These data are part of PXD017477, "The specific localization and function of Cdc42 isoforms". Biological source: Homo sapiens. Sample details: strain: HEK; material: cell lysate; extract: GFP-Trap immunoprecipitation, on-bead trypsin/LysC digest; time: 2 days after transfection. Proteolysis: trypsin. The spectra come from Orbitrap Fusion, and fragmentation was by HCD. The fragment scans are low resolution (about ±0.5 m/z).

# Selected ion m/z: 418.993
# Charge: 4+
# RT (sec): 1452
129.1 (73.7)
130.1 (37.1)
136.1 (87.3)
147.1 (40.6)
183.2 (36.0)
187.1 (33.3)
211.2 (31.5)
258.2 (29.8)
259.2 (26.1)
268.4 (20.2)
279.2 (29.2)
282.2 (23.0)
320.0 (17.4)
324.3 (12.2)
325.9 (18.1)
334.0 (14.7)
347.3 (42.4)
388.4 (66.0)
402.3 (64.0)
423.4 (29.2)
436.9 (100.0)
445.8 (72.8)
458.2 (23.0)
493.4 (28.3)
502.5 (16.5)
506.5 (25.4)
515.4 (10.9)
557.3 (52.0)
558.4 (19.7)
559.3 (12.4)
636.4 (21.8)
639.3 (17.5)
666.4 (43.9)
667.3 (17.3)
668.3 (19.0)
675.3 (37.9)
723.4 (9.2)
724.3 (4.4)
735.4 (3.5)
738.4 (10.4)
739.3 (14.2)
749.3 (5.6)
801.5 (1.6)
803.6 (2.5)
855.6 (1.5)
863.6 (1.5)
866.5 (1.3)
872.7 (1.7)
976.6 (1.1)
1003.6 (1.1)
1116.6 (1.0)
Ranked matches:
1. HRSLTAHSLLPLAEK (prob. 0.99)
PTMs: none
Explained intensity: 50%
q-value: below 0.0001
Source protein: Ras GTPase-activating-like protein IQGAP3 (IQGAP3, Q86VI3)
Position in protein: 1422-1436
Fragment ions: 436.9 b8-H2O²⁺, 129.1 y1-H2O, 445.8 b8²⁺, 402.3 b7²⁺, 557.3 y5, 666.4 b6, 347.3 y3, 147.1 y1, 258.2 y2-H2O, 279.2 y5²⁺, 493.4 b9-H2O²⁺, 558.4 y5 13C, 667.3 b6 13C, 502.5 b9²⁺, 334.0 b6²⁺, 803.6 b7, 1003.6 b9, 1116.6 b10